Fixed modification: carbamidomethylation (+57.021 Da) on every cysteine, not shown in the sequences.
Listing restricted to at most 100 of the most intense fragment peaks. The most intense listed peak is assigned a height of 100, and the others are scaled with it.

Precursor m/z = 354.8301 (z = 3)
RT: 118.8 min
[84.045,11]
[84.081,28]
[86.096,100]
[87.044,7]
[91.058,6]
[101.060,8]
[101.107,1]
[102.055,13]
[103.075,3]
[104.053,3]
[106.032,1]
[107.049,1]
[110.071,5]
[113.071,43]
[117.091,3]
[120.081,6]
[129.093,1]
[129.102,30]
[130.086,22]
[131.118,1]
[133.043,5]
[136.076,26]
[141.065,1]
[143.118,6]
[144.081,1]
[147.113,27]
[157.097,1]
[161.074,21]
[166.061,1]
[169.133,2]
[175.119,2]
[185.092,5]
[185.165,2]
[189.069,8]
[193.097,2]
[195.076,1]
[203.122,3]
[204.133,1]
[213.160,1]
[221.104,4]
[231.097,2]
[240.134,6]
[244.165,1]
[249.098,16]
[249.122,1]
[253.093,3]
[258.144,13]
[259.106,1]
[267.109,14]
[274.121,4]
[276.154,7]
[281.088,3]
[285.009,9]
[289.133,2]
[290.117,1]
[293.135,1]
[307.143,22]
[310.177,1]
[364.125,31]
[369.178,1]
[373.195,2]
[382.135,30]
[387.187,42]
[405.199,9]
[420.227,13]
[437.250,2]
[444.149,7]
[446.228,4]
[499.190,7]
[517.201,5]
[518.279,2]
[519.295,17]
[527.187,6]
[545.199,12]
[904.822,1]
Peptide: EHDYLEEK
Chance of being right: 0.99
Other contenders: none
Modifications: none
Monoisotopic mass: 1061.4666 Da
Error: +1.8 ppm
Bond coverage: 6 of 7
Organism: Helicobacter pylori
Residues whose order the peaks leave open: E1-H2
Labelled peaks:
imm L/I	86.096
y3-H2O	387.187
b3-H2O	364.125
b3	382.135
y1-H2O	129.102
imm K-NH3	84.081
y1	147.113
imm Y	136.076
y1-NH3	130.086
b2-H2O	249.098
b2	267.109
y2-H2O	258.144
a1	102.055
b4	545.199
imm E-H2O	84.045
y3	405.199
y2	276.154
b4-H2O	527.187
a4	517.201
imm H	110.071
internal HD	253.093
y4	518.279
imm K	101.107

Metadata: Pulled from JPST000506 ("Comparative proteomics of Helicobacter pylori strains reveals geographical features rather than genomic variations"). Recorded for this sample: organism: Helicobacter pylori. Digest: trypsin.